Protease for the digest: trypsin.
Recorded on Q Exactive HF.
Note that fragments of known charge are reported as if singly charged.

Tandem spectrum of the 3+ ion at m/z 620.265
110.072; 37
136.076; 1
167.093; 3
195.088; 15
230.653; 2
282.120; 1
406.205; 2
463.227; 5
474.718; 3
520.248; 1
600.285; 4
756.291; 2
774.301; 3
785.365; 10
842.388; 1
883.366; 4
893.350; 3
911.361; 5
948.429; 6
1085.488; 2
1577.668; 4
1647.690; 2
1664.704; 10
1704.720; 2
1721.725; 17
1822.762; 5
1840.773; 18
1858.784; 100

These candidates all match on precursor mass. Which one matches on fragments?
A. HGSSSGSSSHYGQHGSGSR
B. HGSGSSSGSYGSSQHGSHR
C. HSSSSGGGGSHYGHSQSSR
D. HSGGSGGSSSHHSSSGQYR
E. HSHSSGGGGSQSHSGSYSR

Option A, HGSSSGSSSHYGQHGSGSR. Matched b and y fragment ions: 14 for A, 6 for B, 1 for C, 3 for D and 1 for E.

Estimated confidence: 0.99
Fragment ions:
p	1858.784
imm H	110.072
y(18)	1721.725
b(2)	195.088
y(17)	1664.704
y(8)	785.365
y(9)	948.429
b(10)	911.361
y(5)	463.227
a(10)	883.366
y(6)	600.285
y(16)	1577.668
b(10)-H2O	893.350
b(9)	774.301
a(2)	167.093
y(9)++	474.718
y(10)	1085.488
b(9)-H2O	756.291
y(4)	406.205
b(3)	282.120
imm Y	136.076